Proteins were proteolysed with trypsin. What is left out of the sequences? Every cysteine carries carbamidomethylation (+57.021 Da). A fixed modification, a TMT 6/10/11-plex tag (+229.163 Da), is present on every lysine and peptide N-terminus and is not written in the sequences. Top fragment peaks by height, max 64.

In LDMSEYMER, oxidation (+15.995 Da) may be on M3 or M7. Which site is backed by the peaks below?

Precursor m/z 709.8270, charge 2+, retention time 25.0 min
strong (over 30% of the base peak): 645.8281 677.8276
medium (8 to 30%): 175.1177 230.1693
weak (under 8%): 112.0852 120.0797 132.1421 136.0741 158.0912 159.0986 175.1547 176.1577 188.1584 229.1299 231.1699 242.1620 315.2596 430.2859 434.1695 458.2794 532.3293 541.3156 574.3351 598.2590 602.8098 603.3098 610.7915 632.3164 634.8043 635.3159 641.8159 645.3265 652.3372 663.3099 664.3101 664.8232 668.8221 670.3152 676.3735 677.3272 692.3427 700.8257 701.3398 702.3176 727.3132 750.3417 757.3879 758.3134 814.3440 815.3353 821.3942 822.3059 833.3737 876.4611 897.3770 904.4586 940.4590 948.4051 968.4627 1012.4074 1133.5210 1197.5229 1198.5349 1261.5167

M3 is the modified position, so the peptide reads LDM(+15.99)SEYMER. M3, not M7, is consistent with y4+ at 598.2590, y5+ at 727.3132 and b5+ at 821.3942.

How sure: 0.99
Annotation:
| m/z | ion |
|---|---|
| 677.8276 | precursor-CH4SO++ |
| 175.1177 | y1+ |
| 230.1693 | intact tag |
| 158.0912 | y1-NH3+ |
| 430.2859 | a2+ |
| 458.2794 | b2+ |
| 821.3942 | b5+ |
| 757.3879 | b5-CH4SO+ |
| 700.8257 | precursor-H2O++ |
| 897.3770 | y7-CH4SO+ |
| 231.1699 | intact tag iso1 |
| 315.2596 | a1+ |
| 136.0741 | immonium Y |
| 112.0852 | immonium R-NH3 |
| 541.3156 | b3-CH4SO+ |
| 727.3132 | y5+ |
| 598.2590 | y4+ |
| 692.3427 | b4+ |
| 814.3440 | y6+ |